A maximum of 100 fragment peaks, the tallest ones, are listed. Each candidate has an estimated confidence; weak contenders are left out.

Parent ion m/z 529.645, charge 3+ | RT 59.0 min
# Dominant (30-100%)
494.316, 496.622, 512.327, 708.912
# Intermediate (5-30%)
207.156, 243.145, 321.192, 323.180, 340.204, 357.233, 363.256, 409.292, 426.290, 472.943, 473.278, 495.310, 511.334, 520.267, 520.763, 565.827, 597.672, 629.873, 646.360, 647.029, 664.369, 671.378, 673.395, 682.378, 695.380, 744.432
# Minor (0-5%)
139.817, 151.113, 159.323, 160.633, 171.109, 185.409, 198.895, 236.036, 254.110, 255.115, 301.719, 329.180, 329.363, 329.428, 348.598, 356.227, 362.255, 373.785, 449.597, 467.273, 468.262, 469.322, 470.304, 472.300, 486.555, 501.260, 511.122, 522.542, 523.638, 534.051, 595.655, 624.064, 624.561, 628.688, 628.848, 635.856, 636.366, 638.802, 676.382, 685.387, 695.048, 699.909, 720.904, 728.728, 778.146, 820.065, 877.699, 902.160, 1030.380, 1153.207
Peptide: VAASKERSGVSLAALK (confidence 99%)
Calculated monoisotopic mass: 1585.9152 Da
Intensity explained: 35%
Stretches of unproven order: E6-A13
Peak assignments:
- 171.11: b2
- 329.18: b4
- 472.94: y14 3+
- 473.28: y14 3+ M+1
- 496.62: y15 3+
- 523.64: parent-H2O 3+
- 565.83: y11 2+
- 628.85: b13 2+
- 629.87: y12 2+
- 664.37: b14 2+
- 673.40: y13 2+
- 699.91: y14-H2O 2+
- 708.91: y14 2+
- 720.90: b15 2+
- 744.43: y15 2+

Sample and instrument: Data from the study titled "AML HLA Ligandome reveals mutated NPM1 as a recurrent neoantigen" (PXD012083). Sample origin: Homo sapiens. Sample details: material: peripheral blood mononuclear cells; clinical group: acute myeloid leukemia; extract: HLA-bound peptides (immunoprecipitation). Proteolytic digestion was not part of the sample preparation. The method of fragmentation was CID.